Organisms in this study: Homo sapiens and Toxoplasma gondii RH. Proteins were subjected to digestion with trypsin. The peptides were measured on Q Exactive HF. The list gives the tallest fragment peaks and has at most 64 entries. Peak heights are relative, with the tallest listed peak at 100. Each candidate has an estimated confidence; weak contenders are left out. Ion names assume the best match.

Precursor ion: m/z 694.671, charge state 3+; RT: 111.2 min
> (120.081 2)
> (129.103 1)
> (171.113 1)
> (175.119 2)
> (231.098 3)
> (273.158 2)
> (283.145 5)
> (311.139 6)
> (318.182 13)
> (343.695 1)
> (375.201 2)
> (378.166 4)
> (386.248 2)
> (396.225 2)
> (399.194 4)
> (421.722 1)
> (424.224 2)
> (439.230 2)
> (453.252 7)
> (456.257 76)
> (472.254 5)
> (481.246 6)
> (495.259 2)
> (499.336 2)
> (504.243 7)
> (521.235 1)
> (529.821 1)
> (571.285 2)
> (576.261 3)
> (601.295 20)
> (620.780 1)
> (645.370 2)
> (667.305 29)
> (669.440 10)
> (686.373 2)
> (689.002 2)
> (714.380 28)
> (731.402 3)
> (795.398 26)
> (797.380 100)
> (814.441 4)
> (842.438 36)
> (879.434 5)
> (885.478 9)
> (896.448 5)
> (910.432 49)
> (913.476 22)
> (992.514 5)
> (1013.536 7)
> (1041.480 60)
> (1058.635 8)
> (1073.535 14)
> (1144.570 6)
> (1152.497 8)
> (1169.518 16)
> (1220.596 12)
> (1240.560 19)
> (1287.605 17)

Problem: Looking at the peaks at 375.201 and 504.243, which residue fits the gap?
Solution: A residue mass of 129.043, that of glutamate (E), matches the observed gap of 129.042.

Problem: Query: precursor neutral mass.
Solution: The neutral mass is 2080.991 Da, from (m/z − 1.00728) × 3.

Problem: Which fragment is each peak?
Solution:
y1 +R 175.119
y3 +AE 375.201
y4 +E 504.243
y5 +Y 667.305
y6 +K 795.398
y7 +D 910.432
y8 +M 1041.480
y8^2 521.235
y9 +Q 1169.518
y10 +A 1240.560
y10^2 620.780
b4 472.254
b5 +E 601.295
b6 +L 714.380
b7 +Q 842.438
b7^2 421.722
b8 +A 913.476
b11 +QMD 1287.605
y9-NH3 1152.497
y9-H2O^2 576.261
b8-NH3 896.448
a7 814.441
a8 885.478
precursor-NH3^3 689.002

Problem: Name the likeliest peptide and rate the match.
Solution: SRLDELQAQMDKYEAER (prob. 0.99)

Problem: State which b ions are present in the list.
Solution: b4, b5, b6, b7, b8 and b11.